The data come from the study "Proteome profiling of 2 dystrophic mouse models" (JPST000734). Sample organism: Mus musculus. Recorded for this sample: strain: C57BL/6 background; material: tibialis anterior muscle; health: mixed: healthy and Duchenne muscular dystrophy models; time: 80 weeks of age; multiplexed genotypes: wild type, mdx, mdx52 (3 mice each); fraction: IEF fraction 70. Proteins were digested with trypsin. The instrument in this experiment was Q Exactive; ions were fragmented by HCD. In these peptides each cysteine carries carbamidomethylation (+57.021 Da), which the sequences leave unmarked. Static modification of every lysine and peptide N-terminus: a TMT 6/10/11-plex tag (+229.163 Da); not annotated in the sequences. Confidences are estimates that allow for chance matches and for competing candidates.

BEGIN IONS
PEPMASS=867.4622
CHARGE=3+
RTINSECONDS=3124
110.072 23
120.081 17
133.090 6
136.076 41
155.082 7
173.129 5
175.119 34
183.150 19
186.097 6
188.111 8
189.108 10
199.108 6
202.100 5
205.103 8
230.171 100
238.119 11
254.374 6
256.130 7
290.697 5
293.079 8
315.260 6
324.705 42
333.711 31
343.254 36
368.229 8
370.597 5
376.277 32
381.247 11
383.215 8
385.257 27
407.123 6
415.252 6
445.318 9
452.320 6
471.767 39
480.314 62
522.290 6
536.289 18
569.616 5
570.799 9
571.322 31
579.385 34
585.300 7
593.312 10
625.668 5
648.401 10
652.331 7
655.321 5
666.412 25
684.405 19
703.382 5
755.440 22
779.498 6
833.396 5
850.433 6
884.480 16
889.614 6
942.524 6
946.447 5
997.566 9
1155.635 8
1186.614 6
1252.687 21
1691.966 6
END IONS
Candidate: LHVSLM(diox)ENYPGTLEALGEPIR
How sure: 0.90
Modified residues: dioxidation on M6
Theoretical neutral mass: 2599.3519 Da
Mass error: +5.0 ppm
From protein: Obscurin (Obscn, A2AAJ9)
Residues: 6827-6847
Observed mass: 2599.365 Da
Interpreted peaks: 175.12 = y1, 385.26 = y3, 571.32 = y5, 684.41 = y6, 755.44 = y7, 884.48 = y8, 997.57 = y9, 1155.64 = y11, 1252.69 = y12, 343.25 = b1, 480.31 = b2, 579.39 = b3, 666.41 = b4, 333.71 = b4++, 779.50 = b5, 942.52 = b6, 471.77 = b6++, 536.29 = b7++, 593.31 = b8++, 368.23 = y3-NH3, 648.40 = b4-H2O, 324.71 = b4-H2O++, 381.25 = b5-H2O++, 850.43 = b13-NH3++, 315.26 = a1, 452.32 = a2, 155.08 = internal PG, 238.12 = internal PGT-H2O, 256.13 = internal PGT, 293.08 = internal M(diox)E, 407.12 = internal M(diox)EN, 110.07 = imm. H, 136.08 = imm. Y, 230.17 = intact tag